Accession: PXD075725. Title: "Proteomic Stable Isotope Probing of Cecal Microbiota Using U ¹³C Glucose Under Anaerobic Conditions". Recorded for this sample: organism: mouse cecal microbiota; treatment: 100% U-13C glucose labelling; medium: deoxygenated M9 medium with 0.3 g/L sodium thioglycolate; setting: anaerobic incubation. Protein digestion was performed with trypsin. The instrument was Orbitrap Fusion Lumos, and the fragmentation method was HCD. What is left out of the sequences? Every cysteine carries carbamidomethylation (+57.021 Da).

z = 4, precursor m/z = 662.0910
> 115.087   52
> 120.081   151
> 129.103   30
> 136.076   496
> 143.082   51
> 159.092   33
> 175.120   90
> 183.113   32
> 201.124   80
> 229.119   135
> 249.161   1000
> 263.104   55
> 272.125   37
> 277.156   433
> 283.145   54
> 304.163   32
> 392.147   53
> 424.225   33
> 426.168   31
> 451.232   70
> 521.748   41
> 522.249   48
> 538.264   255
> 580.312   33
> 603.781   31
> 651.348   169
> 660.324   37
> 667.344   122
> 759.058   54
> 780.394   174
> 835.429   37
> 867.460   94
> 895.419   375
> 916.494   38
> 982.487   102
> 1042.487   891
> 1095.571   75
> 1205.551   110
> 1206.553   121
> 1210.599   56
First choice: AAEVAAWFENKAPEIDWSKVQQK (prob. 0.60)
Measured neutral mass: 2644.335 Da
Explained peaks:
> 115.087   52 "a(2)"
> 120.081   151 "immonium F"
> 129.103   30 "y(1)-H2O"
> 136.076   496 "?"
> 143.082   51 "b(2)"
> 159.092   33 "immonium W"
> 175.120   90 "?"
> 183.113   32 "?"
> 201.124   80 "?"
> 229.119   135 "?"
> 249.161   1000 "?"
> 263.104   55 "?"
> 272.125   37 "b(3)"
> 277.156   433 "?"
> 283.145   54 "?"
> 304.163   32 "?"
> 392.147   53 "?"
> 424.225   33 "b(5)-H2O"
> 426.168   31 "?"
> 451.232   70 "?"
> 521.748   41 "?"
> 522.249   48 "?"
> 538.264   255 "?"
> 580.312   33 "?"
> 603.781   31 "?"
> 651.348   169 "?"
> 660.324   37 "?"
> 667.344   122 "?"
> 759.058   54 "y(19)^3"
> 780.394   174 "?"
> 835.429   37 "?"
> 867.460   94 "?"
> 895.419   375 "?"
> 916.494   38 "?"
> 982.487   102 "?"
> 1042.487   891 "?"
> 1095.571   75 "?"
> 1205.551   110 "?"
> 1206.553   121 "?"
> 1210.599   56 "?"
Probably mixed in: LDLDSLSYELR (2+, m/z 662.34): y(1) 175.120, b(2) 229.119, y(4) 580.312, y(5) 667.344, y(7) 867.460, y(8) 982.487, y(9) 1095.571, y(10) 1210.599